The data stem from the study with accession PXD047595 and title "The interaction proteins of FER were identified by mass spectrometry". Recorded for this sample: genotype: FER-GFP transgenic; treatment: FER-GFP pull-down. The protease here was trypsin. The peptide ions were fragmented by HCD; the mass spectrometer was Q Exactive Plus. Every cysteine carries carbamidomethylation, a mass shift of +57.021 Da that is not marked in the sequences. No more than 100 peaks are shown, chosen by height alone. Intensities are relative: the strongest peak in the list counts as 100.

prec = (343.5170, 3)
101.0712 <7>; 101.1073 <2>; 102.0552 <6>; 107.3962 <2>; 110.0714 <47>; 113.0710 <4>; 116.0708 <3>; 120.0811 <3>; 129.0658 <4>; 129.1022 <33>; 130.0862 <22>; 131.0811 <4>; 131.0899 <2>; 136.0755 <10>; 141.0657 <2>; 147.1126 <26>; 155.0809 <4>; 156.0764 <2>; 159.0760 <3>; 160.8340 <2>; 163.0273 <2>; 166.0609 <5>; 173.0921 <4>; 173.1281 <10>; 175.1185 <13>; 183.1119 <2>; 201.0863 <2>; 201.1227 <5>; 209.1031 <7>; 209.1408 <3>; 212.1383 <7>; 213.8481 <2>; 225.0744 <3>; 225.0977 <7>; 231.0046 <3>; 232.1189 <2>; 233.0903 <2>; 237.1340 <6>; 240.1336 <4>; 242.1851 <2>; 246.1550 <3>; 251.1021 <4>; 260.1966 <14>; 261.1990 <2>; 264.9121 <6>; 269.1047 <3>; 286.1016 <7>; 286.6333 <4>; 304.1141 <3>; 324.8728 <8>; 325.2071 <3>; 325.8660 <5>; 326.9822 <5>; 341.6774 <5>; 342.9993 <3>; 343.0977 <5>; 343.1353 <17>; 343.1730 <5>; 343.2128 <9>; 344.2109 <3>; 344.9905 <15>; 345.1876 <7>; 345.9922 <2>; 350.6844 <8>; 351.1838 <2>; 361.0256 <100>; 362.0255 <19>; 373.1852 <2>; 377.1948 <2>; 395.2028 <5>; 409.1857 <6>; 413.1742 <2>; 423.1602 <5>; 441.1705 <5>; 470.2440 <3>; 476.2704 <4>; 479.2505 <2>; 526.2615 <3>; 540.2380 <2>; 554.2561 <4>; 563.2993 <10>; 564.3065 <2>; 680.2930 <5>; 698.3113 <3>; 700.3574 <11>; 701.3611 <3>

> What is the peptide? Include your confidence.
AGTVHSSELK 99%

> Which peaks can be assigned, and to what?
101.0712: a2, 101.1073: Imm-K, 102.0552: Imm-E, 110.0714: Imm-H, 129.0658: b2, 129.1022: y1-H2O, 130.0862: y1-NH3, 131.0899: y1-NH3 M+1, 147.1126: y1, 242.1851: y2-H2O, 260.1966: y2, 261.1990: y2 M+1, 286.1016: int(SSE-H2O), 304.1141: int(SSE), 341.6774: y6-H2O(2+), 350.6844: y6(2+), 351.1838: y6(2+) M+1, 395.2028: int(GTVH), 441.1705: int(HSSE), 470.2440: y9-H2O(2+), 476.2704: y4, 479.2505: y9(2+), 563.2993: y5, 564.3065: y5 M+1, 700.3574: y6, 701.3611: y6 M+1

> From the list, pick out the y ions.
y1, y2, y4, y5, y6 and y9.